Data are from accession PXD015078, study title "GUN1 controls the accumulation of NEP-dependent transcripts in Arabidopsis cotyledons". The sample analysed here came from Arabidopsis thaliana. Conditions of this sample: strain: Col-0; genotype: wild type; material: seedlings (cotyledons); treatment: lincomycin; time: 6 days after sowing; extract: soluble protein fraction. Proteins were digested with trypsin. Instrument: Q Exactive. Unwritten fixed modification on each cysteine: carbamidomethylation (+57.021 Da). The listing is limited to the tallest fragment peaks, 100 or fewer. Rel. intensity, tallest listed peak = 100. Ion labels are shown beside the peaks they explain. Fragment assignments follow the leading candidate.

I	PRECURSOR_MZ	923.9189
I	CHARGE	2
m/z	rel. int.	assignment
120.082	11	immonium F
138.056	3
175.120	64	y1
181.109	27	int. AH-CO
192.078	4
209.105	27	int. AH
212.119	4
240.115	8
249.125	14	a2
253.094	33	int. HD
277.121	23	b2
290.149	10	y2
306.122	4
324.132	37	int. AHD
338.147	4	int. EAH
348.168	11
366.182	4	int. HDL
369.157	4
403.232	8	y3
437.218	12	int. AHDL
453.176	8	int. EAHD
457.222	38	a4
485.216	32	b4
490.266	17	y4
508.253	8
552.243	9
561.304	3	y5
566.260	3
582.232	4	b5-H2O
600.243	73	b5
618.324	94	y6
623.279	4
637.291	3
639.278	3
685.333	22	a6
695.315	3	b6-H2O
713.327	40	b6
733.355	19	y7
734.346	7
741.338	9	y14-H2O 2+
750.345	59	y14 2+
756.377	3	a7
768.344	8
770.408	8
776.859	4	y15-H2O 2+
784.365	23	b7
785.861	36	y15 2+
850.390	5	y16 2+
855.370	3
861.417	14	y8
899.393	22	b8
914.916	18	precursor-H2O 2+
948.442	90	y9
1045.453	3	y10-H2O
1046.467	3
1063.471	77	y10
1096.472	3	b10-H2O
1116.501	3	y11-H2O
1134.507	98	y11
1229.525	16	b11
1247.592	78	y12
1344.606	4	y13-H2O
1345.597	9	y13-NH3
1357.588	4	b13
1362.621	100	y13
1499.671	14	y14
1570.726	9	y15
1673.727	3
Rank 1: FEAHDLADSQDGASIDR (0.99)
Calculated mass: 1845.8129 Da
Mass error: +5.6 ppm
Share of listed intensity explained: 93%
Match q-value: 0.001
Measured neutral mass: 1845.823 Da
Residues the ladder does not order: none